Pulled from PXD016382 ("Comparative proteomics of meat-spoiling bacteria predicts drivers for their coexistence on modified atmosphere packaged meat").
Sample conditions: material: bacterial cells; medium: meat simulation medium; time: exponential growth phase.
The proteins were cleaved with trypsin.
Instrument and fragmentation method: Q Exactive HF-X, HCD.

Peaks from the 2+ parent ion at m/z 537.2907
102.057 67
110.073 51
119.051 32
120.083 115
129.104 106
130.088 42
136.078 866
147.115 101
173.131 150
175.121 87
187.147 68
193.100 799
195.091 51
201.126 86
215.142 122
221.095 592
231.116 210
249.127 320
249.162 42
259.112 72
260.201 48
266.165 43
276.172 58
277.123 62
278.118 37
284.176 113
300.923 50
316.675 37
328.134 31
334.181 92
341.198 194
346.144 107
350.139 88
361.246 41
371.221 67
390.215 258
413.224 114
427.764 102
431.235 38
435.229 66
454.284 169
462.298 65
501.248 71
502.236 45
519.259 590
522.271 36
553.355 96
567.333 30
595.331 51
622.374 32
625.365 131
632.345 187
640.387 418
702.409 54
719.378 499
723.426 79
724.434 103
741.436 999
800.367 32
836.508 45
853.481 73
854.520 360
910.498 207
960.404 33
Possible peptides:
1. YGEVYTTLK	probable, 90%
PTMs: none | Elemental formula: C50H76N10O16 | Mass error: +21.2 ppm | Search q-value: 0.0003 | Source protein: Lipid II isoglutaminyl synthase (glutamine-hydrolyzing) subunit MurT (murT, A0A1D2LSK5) | Protein positions: 143-151 | Species: Brochothrix thermosphacta | Observed mass: 1072.567 Da | Stretches of unproven order: none
Peak identities:
m/z 102.057: imm E
m/z 129.104: y1-H2O
m/z 130.088: y1-NH3
m/z 136.078: imm Y
m/z 147.115: y1
m/z 193.100: a2
m/z 221.095: b2
m/z 260.201: y2
m/z 350.139: b3
m/z 361.246: y3
m/z 462.298: y4
m/z 625.365: y5
m/z 724.434: y6
m/z 853.481: y7
m/z 910.498: y8